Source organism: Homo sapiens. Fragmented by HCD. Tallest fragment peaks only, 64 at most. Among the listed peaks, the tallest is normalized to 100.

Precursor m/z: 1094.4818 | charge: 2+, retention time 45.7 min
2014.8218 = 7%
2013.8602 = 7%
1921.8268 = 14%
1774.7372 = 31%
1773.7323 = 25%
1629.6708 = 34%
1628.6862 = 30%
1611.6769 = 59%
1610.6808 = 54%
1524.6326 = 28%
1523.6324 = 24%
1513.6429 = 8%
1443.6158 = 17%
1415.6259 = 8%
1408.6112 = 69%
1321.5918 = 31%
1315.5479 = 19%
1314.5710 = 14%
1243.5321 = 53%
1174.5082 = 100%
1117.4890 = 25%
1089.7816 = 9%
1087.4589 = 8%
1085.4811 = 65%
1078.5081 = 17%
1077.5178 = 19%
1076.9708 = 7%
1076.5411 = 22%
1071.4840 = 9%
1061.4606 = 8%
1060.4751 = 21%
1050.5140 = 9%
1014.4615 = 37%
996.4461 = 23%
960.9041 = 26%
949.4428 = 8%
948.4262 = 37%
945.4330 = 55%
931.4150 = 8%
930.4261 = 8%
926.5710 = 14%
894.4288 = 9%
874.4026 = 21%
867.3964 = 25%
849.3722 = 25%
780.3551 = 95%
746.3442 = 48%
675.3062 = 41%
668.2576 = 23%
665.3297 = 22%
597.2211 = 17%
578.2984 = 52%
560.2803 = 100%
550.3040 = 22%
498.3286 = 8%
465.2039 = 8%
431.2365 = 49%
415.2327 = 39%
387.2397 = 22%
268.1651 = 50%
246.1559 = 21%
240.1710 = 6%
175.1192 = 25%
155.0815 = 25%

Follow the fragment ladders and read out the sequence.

The neutral mass of the precursor (m/z 1094.4818, 2+) is 2186.949 Da.

Reading from the C-terminal end, the y series starts at water plus a proton (19.018):
y1 175.1192: +156.1014 = R
y2 246.1559: +71.0367 = A
y4 431.2365: +185.0806 = a gap that may be A + N, or G + Q (this step gives no order)
y5 560.2803: +129.0438 = E
y6 675.3062: +115.0259 = D
y7 746.3442: +71.0380 = A
y8 874.4026: +128.0584 = Q
y9 945.4330: +71.0304 = A
y10 1060.4751: +115.0421 = D
y11 1117.4890: +57.0139 = G
y12 1174.5082: +57.0192 = G
y13 1321.5918: +147.0836 = F
y14 1408.6112: +87.0194 = S
y15 1523.6324: +115.0212 = D
y16 1610.6808: +87.0484 = S
y17 1773.7323: +163.0515 = Y
MH+ minus the last y ion: 414.22 = an unassigned stretch

b ladder (N-terminus first), start = proton (1.007):
b2 155.0815: +154.0742 = a gap that may be G + P (this step gives no order)
b3 268.1651: +113.0836 = L/I
b4 415.2327: +147.0676 = F
b5 578.2984: +163.0657 = Y
b6 665.3297: +87.0313 = S
b7 780.3551: +115.0254 = D
b8 867.3964: +87.0413 = S
b9 1014.4615: +147.0651 = F
b10 1071.4840: +57.0225 = G
b12 1243.5321: +172.0481 = a gap that may be D + G (this step gives no order)
b13 1314.5710: +71.0389 = A
b 1628.6862: +314.1152 = an unassigned stretch
b 2013.8602: +385.1740 = an unassigned stretch
Delta mass, final b ion to full peptide (MH+ minus water): 156.09 = R

What the steps support is [154.0742 Da]LFYSDSFGGDAQADE[185.0806 Da]AR; they leave the rest open. Any L could be I.

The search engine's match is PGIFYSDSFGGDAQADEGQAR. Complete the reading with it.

154.0742 = PG (calculated 154.074)
185.0806 = GQ (calculated 185.080)
Calculated mass 2186.950 Da; observed 2186.949 Da.

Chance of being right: 0.99
Explained peaks:
175.1192 y1 +R
246.1559 y2 +A
431.2365 y4 +GQ
560.2803 y5 +E
675.3062 y6 +D
746.3442 y7 +A
874.4026 y8 +Q
945.4330 y9 +A
1060.4751 y10 +D
1117.4890 y11 +G
1174.5082 y12 +G
1321.5918 y13 +F
1408.6112 y14 +S
1523.6324 y15 +D
1610.6808 y16 +S
1773.7323 y17 +Y
960.9041 y18^2+ +F
155.0815 b2 +PG
268.1651 b3 +I
415.2327 b4 +F
578.2984 b5 +Y
665.3297 b6 +S
780.3551 b7 +D
867.3964 b8 +S
1014.4615 b9 +F
1071.4840 b10 +G
1243.5321 b12 +GD
1314.5710 b13 +A
1513.6429 b15 +QA
1628.6862 b16 +D
2013.8602 b20
849.3722 b8-H2O
996.4461 b9-H2O
1611.6769 b16-NH3
240.1710 a3
387.2397 a4
550.3040 a5
1085.4811 p-H2O^2+
1524.6326 y15 iso1
1774.7372 y17 iso1